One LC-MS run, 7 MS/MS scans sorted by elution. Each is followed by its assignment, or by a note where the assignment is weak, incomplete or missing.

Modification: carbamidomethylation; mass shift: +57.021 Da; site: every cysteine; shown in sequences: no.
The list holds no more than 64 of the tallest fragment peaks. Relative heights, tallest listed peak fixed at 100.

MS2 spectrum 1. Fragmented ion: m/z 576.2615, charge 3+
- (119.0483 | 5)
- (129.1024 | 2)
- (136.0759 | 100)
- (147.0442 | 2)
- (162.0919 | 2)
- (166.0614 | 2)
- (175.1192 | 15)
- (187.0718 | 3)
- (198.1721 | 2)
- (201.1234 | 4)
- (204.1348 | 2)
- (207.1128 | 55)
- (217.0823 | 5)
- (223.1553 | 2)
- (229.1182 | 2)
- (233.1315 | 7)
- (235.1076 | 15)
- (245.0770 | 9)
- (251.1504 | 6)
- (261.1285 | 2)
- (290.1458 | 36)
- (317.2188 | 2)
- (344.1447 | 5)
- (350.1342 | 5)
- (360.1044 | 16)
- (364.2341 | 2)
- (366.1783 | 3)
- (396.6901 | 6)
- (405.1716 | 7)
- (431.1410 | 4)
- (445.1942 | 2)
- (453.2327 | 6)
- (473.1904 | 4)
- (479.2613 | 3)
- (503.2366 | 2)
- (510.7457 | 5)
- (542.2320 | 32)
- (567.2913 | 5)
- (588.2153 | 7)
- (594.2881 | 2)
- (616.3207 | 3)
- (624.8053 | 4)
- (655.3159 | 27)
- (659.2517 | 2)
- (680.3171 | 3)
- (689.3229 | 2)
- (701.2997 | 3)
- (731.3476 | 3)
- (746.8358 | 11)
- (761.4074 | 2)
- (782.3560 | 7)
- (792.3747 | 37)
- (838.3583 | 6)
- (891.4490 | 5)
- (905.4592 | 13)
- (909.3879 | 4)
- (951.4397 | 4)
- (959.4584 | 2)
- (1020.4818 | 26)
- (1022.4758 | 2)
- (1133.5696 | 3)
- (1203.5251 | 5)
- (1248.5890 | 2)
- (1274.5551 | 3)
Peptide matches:
* YADEDIDIHIHDDR	firm
Backbone bonds with an ion: 13 of 13 | Source protein: DUF8035 domain-containing protein (SMACR_01312, A0A8S8ZXL7)
Explained peaks:
- (119.0483 | 5) none
- (129.1024 | 2) none
- (136.0759 | 100) imm. Y
- (147.0442 | 2) none
- (162.0919 | 2) none
- (166.0614 | 2) none
- (175.1192 | 15) y1
- (187.0718 | 3) internal AD
- (198.1721 | 2) none
- (201.1234 | 4) internal DI-CO
- (204.1348 | 2) none
- (207.1128 | 55) a2
- (217.0823 | 5) internal DE-CO
- (223.1553 | 2) internal IH-CO
- (229.1182 | 2) internal DI
- (233.1315 | 7) none
- (235.1076 | 15) b2
- (245.0770 | 9) internal DE
- (251.1504 | 6) internal IH
- (261.1285 | 2) none
- (290.1458 | 36) y2
- (317.2188 | 2) none
- (344.1447 | 5) internal DID
- (350.1342 | 5) b3
- (360.1044 | 16) internal DED
- (364.2341 | 2) internal IHI
- (366.1783 | 3) internal DIH
- (396.6901 | 6) y6++
- (405.1716 | 7) y3
- (431.1410 | 4) internal ADED
- (445.1942 | 2) none
- (453.2327 | 6) y7++
- (473.1904 | 4) internal DEDI
- (479.2613 | 3) internal IDIH
- (503.2366 | 2) internal HIHD
- (510.7457 | 5) y8++
- (542.2320 | 32) y4
- (567.2913 | 5) y9++
- (588.2153 | 7) none
- (594.2881 | 2) none
- (616.3207 | 3) none
- (624.8053 | 4) y10++
- (655.3159 | 27) y5
- (659.2517 | 2) none
- (680.3171 | 3) y11-H2O++
- (689.3229 | 2) y11++
- (701.2997 | 3) none
- (731.3476 | 3) none
- (746.8358 | 11) y12++
- (761.4074 | 2) none
- (782.3560 | 7) y13++
- (792.3747 | 37) y6
- (838.3583 | 6) none
- (891.4490 | 5) none
- (905.4592 | 13) y7
- (909.3879 | 4) none
- (951.4397 | 4) none
- (959.4584 | 2) none
- (1020.4818 | 26) y8
- (1022.4758 | 2) none
- (1133.5696 | 3) y9
- (1203.5251 | 5) none
- (1248.5890 | 2) y10
- (1274.5551 | 3) none

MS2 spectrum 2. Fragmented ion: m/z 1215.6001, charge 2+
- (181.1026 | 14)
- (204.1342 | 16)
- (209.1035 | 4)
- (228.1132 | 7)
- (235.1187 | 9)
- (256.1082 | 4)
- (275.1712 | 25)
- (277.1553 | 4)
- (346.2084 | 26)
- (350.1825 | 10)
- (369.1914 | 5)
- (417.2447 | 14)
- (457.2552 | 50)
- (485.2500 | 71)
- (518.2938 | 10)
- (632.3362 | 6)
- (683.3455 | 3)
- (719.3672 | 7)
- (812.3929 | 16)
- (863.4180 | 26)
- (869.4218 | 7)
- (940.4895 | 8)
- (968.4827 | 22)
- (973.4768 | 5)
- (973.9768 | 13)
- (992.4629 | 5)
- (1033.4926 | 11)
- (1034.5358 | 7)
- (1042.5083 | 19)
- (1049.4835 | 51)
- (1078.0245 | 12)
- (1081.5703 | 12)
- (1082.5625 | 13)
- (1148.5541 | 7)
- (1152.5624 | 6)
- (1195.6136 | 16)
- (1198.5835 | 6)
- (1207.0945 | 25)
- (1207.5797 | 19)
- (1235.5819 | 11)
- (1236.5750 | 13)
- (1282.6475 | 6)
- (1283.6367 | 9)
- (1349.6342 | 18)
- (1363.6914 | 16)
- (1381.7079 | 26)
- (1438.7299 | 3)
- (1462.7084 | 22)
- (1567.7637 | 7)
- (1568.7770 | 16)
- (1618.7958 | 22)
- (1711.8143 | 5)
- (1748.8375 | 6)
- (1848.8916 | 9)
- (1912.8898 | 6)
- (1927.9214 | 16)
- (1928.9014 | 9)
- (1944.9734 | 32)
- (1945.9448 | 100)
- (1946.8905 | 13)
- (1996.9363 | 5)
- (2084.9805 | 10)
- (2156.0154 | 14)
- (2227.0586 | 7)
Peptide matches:
* YLAHPTEGVLNSVGEGSSNTAAAGK	firm
Backbone bonds with an ion: 20 of 24 | Source protein: PCI domain-containing protein (SMACR_06143, A0A8S8ZEF2)
Explained peaks:
- (181.1026 | 14) none
- (204.1342 | 16) y2
- (209.1035 | 4) internal AH
- (228.1132 | 7) none
- (235.1187 | 9) internal HP
- (256.1082 | 4) none
- (275.1712 | 25) y3
- (277.1553 | 4) b2
- (346.2084 | 26) y4
- (350.1825 | 10) none
- (369.1914 | 5) none
- (417.2447 | 14) y5
- (457.2552 | 50) a4
- (485.2500 | 71) b4
- (518.2938 | 10) y6
- (632.3362 | 6) y7
- (683.3455 | 3) b6
- (719.3672 | 7) y8
- (812.3929 | 16) b7
- (863.4180 | 26) y10
- (869.4218 | 7) b8
- (940.4895 | 8) a9
- (968.4827 | 22) b9
- (973.4768 | 5) y21++
- (973.9768 | 13) none
- (992.4629 | 5) y11
- (1033.4926 | 11) y22-NH3++
- (1034.5358 | 7) none
- (1042.5083 | 19) none
- (1049.4835 | 51) y12
- (1078.0245 | 12) none
- (1081.5703 | 12) b10
- (1082.5625 | 13) none
- (1148.5541 | 7) y13
- (1152.5624 | 6) none
- (1195.6136 | 16) b11
- (1198.5835 | 6) none
- (1207.0945 | 25) parent-NH3++
- (1207.5797 | 19) none
- (1235.5819 | 11) y14
- (1236.5750 | 13) y14 isotope
- (1282.6475 | 6) b12
- (1283.6367 | 9) none
- (1349.6342 | 18) y15
- (1363.6914 | 16) b13-H2O
- (1381.7079 | 26) b13
- (1438.7299 | 3) b14
- (1462.7084 | 22) y16
- (1567.7637 | 7) b15
- (1568.7770 | 16) none
- (1618.7958 | 22) y18
- (1711.8143 | 5) b17
- (1748.8375 | 6) none
- (1848.8916 | 9) y20
- (1912.8898 | 6) b19
- (1927.9214 | 16) y21-H2O
- (1928.9014 | 9) y21-NH3
- (1944.9734 | 32) none
- (1945.9448 | 100) y21
- (1946.8905 | 13) none
- (1996.9363 | 5) b20-NH3
- (2084.9805 | 10) b21
- (2156.0154 | 14) b22
- (2227.0586 | 7) b23

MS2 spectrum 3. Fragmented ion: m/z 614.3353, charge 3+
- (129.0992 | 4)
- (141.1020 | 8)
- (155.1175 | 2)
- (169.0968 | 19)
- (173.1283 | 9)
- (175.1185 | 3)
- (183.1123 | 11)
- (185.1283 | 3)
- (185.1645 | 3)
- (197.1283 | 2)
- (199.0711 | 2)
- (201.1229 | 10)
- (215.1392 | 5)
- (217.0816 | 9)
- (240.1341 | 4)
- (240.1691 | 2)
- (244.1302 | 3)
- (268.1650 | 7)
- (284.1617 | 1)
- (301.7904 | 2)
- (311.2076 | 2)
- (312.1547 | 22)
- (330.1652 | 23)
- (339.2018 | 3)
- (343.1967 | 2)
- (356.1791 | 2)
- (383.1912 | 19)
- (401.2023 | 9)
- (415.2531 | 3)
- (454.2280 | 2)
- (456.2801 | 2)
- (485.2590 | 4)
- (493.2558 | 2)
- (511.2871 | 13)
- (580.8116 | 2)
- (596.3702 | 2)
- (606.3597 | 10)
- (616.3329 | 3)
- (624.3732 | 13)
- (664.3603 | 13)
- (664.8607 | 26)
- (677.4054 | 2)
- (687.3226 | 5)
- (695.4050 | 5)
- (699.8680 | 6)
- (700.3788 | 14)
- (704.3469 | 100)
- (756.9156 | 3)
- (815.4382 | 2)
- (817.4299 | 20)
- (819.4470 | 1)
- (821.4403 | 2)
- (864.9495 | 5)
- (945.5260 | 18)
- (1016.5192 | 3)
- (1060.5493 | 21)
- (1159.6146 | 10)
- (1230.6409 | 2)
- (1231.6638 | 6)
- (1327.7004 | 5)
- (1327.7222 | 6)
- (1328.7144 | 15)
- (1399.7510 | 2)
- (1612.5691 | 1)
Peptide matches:
* LSEIAPAVDKIPNGFNR	firm
Backbone bonds with an ion: 11 of 16 | Source protein: Rho-GTPase-activating protein 8 (SMACR_06590, A0A8S9A0T3)
Explained peaks:
- (129.0992 | 4) none
- (141.1020 | 8) internal AP-CO
- (155.1175 | 2) none
- (169.0968 | 19) internal AP
- (173.1283 | 9) a2
- (175.1185 | 3) y1
- (183.1123 | 11) b2-H2O
- (185.1283 | 3) internal IA
- (185.1645 | 3) none
- (197.1283 | 2) none
- (199.0711 | 2) internal SE-H2O
- (201.1229 | 10) b2
- (215.1392 | 5) none
- (217.0816 | 9) internal SE
- (240.1341 | 4) internal APA
- (240.1691 | 2) none
- (244.1302 | 3) internal DK
- (268.1650 | 7) internal PAV
- (284.1617 | 1) none
- (301.7904 | 2) none
- (311.2076 | 2) none
- (312.1547 | 22) b3-H2O
- (330.1652 | 23) b3
- (339.2018 | 3) internal APAV
- (343.1967 | 2) internal VDK
- (356.1791 | 2) none
- (383.1912 | 19) internal PAVD
- (401.2023 | 9) internal SEIA
- (415.2531 | 3) none
- (454.2280 | 2) none
- (456.2801 | 2) internal VDKI
- (485.2590 | 4) none
- (493.2558 | 2) y4
- (511.2871 | 13) internal PAVDK
- (580.8116 | 2) none
- (596.3702 | 2) none
- (606.3597 | 10) none
- (616.3329 | 3) none
- (624.3732 | 13) internal PAVDKI
- (664.3603 | 13) y12++
- (664.8607 | 26) none
- (677.4054 | 2) none
- (687.3226 | 5) y6-NH3
- (695.4050 | 5) none
- (699.8680 | 6) y13++
- (700.3788 | 14) none
- (704.3469 | 100) y6
- (756.9156 | 3) none
- (815.4382 | 2) none
- (817.4299 | 20) y7
- (819.4470 | 1) none
- (821.4403 | 2) none
- (864.9495 | 5) none
- (945.5260 | 18) y8
- (1016.5192 | 3) none
- (1060.5493 | 21) y9
- (1159.6146 | 10) y10
- (1230.6409 | 2) none
- (1231.6638 | 6) none
- (1327.7004 | 5) none
- (1327.7222 | 6) y12
- (1328.7144 | 15) none
- (1399.7510 | 2) none
- (1612.5691 | 1) none

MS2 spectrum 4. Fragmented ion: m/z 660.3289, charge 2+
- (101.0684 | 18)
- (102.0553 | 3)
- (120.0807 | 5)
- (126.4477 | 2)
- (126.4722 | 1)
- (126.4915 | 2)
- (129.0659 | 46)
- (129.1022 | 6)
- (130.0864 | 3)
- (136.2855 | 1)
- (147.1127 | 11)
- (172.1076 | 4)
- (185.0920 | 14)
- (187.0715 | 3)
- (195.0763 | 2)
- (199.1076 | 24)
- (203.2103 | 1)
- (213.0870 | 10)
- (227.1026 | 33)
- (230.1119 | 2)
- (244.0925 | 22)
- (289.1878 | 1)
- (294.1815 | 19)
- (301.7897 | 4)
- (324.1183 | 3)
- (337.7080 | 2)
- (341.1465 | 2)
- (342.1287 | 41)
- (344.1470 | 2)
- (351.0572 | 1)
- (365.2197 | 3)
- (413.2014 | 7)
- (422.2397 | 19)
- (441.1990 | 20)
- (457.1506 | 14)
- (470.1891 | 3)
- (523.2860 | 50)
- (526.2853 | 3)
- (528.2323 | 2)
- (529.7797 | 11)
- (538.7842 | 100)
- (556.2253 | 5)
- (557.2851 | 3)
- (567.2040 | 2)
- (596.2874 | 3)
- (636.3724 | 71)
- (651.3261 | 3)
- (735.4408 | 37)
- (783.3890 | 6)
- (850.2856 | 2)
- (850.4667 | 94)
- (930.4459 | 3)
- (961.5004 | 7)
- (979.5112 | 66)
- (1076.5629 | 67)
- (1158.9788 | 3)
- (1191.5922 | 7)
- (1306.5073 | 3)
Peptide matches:
* QDYDDVIPINK	fair
Explained peaks:
- (101.0684 | 18) none
- (102.0553 | 3) none
- (120.0807 | 5) none
- (126.4477 | 2) none
- (126.4722 | 1) none
- (126.4915 | 2) none
- (129.0659 | 46) none
- (129.1022 | 6) y1-H2O
- (130.0864 | 3) y1-NH3
- (136.2855 | 1) none
- (147.1127 | 11) y1
- (172.1076 | 4) none
- (185.0920 | 14) none
- (187.0715 | 3) none
- (195.0763 | 2) none
- (199.1076 | 24) none
- (203.2103 | 1) none
- (213.0870 | 10) none
- (227.1026 | 33) none
- (230.1119 | 2) none
- (244.0925 | 22) b2
- (289.1878 | 1) none
- (294.1815 | 19) none
- (301.7897 | 4) none
- (324.1183 | 3) none
- (337.7080 | 2) none
- (341.1465 | 2) none
- (342.1287 | 41) none
- (344.1470 | 2) none
- (351.0572 | 1) none
- (365.2197 | 3) none
- (413.2014 | 7) none
- (422.2397 | 19) none
- (441.1990 | 20) none
- (457.1506 | 14) none
- (470.1891 | 3) none
- (523.2860 | 50) none
- (526.2853 | 3) none
- (528.2323 | 2) none
- (529.7797 | 11) y9-H2O++
- (538.7842 | 100) y9++
- (556.2253 | 5) none
- (557.2851 | 3) none
- (567.2040 | 2) none
- (596.2874 | 3) none
- (636.3724 | 71) none
- (651.3261 | 3) parent-H2O++
- (735.4408 | 37) none
- (783.3890 | 6) none
- (850.2856 | 2) none
- (850.4667 | 94) none
- (930.4459 | 3) none
- (961.5004 | 7) none
- (979.5112 | 66) none
- (1076.5629 | 67) y9
- (1158.9788 | 3) none
- (1191.5922 | 7) y10
- (1306.5073 | 3) none

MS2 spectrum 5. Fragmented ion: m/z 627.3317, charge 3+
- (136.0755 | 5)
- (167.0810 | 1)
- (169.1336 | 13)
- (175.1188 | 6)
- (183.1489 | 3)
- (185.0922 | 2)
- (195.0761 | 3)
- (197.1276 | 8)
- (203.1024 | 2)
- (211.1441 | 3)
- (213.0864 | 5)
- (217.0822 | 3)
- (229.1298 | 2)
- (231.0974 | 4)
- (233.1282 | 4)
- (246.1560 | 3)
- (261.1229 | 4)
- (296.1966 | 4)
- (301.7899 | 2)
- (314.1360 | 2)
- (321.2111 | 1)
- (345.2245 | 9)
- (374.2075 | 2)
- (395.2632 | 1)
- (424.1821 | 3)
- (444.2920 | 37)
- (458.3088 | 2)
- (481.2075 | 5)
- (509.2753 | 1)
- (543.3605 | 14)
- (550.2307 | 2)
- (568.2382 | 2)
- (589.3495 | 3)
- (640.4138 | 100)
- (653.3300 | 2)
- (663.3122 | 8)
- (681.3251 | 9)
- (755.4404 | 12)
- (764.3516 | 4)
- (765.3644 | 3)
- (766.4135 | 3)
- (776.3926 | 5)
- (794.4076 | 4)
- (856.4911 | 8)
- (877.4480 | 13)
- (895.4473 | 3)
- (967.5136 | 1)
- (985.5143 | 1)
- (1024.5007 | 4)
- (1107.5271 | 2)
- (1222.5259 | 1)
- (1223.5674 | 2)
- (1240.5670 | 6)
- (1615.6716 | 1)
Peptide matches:
* IPYYGSLTETDPVVVAR	firm
Backbone bonds with an ion: 13 of 16 | Source protein: Signal recognition particle 54 kDa protein (SMACR_05070, A0A8S8ZRL2)
Explained peaks:
- (136.0755 | 5) imm. Y
- (167.0810 | 1) none
- (169.1336 | 13) internal PV-CO
- (175.1188 | 6) y1
- (183.1489 | 3) a2
- (185.0922 | 2) internal DP-CO
- (195.0761 | 3) none
- (197.1276 | 8) internal PV
- (203.1024 | 2) internal TE-CO
- (211.1441 | 3) b2
- (213.0864 | 5) internal DP
- (217.0822 | 3) internal TD
- (229.1298 | 2) y2-NH3
- (231.0974 | 4) internal TE
- (233.1282 | 4) internal PY-CO
- (246.1560 | 3) y2
- (261.1229 | 4) internal PY
- (296.1966 | 4) internal PVV
- (301.7899 | 2) none
- (314.1360 | 2) internal TDP
- (321.2111 | 1) none
- (345.2245 | 9) y3
- (374.2075 | 2) b3
- (395.2632 | 1) internal PVVV
- (424.1821 | 3) none
- (444.2920 | 37) y4
- (458.3088 | 2) none
- (481.2075 | 5) internal PYYG
- (509.2753 | 1) none
- (543.3605 | 14) y5
- (550.2307 | 2) none
- (568.2382 | 2) internal PYYGS
- (589.3495 | 3) none
- (640.4138 | 100) y6
- (653.3300 | 2) a6
- (663.3122 | 8) b6-H2O
- (681.3251 | 9) b6
- (755.4404 | 12) y7
- (764.3516 | 4) none
- (765.3644 | 3) none
- (766.4135 | 3) a7
- (776.3926 | 5) b7-H2O
- (794.4076 | 4) b7
- (856.4911 | 8) y8
- (877.4480 | 13) b8-H2O
- (895.4473 | 3) b8
- (967.5136 | 1) y9-H2O
- (985.5143 | 1) none
- (1024.5007 | 4) b9
- (1107.5271 | 2) b10-H2O
- (1222.5259 | 1) none
- (1223.5674 | 2) none
- (1240.5670 | 6) b11
- (1615.6716 | 1) none

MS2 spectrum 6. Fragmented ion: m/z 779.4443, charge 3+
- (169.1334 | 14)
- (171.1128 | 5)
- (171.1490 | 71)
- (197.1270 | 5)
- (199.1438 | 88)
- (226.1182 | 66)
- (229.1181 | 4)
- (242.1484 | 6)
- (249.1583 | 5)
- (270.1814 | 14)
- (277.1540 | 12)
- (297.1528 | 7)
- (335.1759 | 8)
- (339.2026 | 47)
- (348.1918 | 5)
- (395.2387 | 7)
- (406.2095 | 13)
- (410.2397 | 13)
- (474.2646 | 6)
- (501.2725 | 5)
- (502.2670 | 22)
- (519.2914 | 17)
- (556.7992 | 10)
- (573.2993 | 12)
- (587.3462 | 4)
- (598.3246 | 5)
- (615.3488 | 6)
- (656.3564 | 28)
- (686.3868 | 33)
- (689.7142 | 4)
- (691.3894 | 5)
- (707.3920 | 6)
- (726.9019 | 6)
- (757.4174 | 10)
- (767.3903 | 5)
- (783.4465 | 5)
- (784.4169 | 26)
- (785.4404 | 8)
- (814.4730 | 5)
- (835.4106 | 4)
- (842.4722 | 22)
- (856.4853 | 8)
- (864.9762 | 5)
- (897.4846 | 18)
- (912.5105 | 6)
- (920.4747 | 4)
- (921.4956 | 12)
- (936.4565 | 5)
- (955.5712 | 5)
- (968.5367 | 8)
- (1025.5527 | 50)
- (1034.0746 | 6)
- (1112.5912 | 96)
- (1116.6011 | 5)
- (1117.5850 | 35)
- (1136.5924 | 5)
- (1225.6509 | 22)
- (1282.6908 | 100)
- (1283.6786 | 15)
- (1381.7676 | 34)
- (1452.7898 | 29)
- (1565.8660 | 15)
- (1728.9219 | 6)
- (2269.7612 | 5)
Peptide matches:
* VVAPQLYLAVGISGAIQHLAGMK	firm
Backbone bonds with an ion: 17 of 22 | Source protein: Probable electron transfer flavoprotein subunit alpha (SMACR_01843, A0A8S9A3W1)
Explained peaks:
- (169.1334 | 14) none
- (171.1128 | 5) internal VA
- (171.1490 | 71) a2
- (197.1270 | 5) none
- (199.1438 | 88) b2
- (226.1182 | 66) internal PQ
- (229.1181 | 4) none
- (242.1484 | 6) internal QL
- (249.1583 | 5) internal LY-CO
- (270.1814 | 14) b3
- (277.1540 | 12) internal LY
- (297.1528 | 7) internal APQ
- (335.1759 | 8) y3
- (339.2026 | 47) internal PQL
- (348.1918 | 5) internal YLA
- (395.2387 | 7) none
- (406.2095 | 13) y4
- (410.2397 | 13) internal APQL
- (474.2646 | 6) none
- (501.2725 | 5) none
- (502.2670 | 22) y5-NH3
- (519.2914 | 17) y5
- (556.7992 | 10) y11++
- (573.2993 | 12) none
- (587.3462 | 4) none
- (598.3246 | 5) none
- (615.3488 | 6) internal PQLYL
- (656.3564 | 28) y6
- (686.3868 | 33) internal PQLYLA
- (689.7142 | 4) y20+++
- (691.3894 | 5) y14++
- (707.3920 | 6) none
- (726.9019 | 6) y15++
- (757.4174 | 10) none
- (767.3903 | 5) y7-NH3
- (783.4465 | 5) y16++
- (784.4169 | 26) y7
- (785.4404 | 8) none
- (814.4730 | 5) none
- (835.4106 | 4) none
- (842.4722 | 22) none
- (856.4853 | 8) none
- (864.9762 | 5) y17++
- (897.4846 | 18) y8
- (912.5105 | 6) y18-H2O++
- (920.4747 | 4) none
- (921.4956 | 12) none
- (936.4565 | 5) none
- (955.5712 | 5) b9
- (968.5367 | 8) y9
- (1025.5527 | 50) y10
- (1034.0746 | 6) y20++
- (1112.5912 | 96) y11
- (1116.6011 | 5) none
- (1117.5850 | 35) none
- (1136.5924 | 5) none
- (1225.6509 | 22) y12
- (1282.6908 | 100) y13
- (1283.6786 | 15) none
- (1381.7676 | 34) y14
- (1452.7898 | 29) y15
- (1565.8660 | 15) y16
- (1728.9219 | 6) y17
- (2269.7612 | 5) none

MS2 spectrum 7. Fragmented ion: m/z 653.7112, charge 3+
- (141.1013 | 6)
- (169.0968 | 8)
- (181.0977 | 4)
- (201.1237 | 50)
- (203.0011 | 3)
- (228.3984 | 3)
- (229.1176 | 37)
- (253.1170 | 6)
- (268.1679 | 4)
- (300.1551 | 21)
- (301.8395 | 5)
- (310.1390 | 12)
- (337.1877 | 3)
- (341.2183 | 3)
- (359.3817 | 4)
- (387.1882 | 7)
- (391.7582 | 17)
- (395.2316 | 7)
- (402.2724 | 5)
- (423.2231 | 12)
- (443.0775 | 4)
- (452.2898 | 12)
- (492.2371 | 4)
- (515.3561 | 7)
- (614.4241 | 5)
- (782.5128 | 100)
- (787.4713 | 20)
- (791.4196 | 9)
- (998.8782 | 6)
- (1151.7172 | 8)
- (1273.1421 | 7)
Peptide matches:
* DLASPPDLPTAVPAVLALAK	good
Backbone bonds with an ion: 7 of 19 | Source protein: Deoxyhypusine hydroxylase (LIA1, A0A8S9A426)
Explained peaks:
- (141.1013 | 6) internal PA-CO
- (169.0968 | 8) internal PA
- (181.0977 | 4) none
- (201.1237 | 50) a2
- (203.0011 | 3) none
- (228.3984 | 3) none
- (229.1176 | 37) b2
- (253.1170 | 6) none
- (268.1679 | 4) internal AVP
- (300.1551 | 21) b3
- (301.8395 | 5) none
- (310.1390 | 12) internal PPD
- (337.1877 | 3) none
- (341.2183 | 3) none
- (359.3817 | 4) none
- (387.1882 | 7) b4
- (391.7582 | 17) y8++
- (395.2316 | 7) none
- (402.2724 | 5) y4
- (423.2231 | 12) internal PPDL
- (443.0775 | 4) none
- (452.2898 | 12) internal PAVLA
- (492.2371 | 4) none
- (515.3561 | 7) y5
- (614.4241 | 5) y6
- (782.5128 | 100) y8
- (787.4713 | 20) none
- (791.4196 | 9) none
- (998.8782 | 6) none
- (1151.7172 | 8) none
- (1273.1421 | 7) none

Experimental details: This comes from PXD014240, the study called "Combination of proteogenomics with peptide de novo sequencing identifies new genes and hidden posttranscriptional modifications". Species: Sordaria macrospora. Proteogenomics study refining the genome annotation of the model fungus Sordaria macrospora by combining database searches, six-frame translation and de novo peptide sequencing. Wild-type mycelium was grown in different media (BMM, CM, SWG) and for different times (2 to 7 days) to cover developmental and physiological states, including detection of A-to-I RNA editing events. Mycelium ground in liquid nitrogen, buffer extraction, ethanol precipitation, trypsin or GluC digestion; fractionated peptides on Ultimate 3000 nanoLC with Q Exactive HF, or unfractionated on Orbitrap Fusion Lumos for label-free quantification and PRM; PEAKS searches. Experimental condition: strain: R19027 (wild type); genotype: wild type; genome: PRJNA391581; material: mycelium; time: 7 days; medium: BMM liquid medium; method: trypsin digestion, pH 8. Digested with trypsin.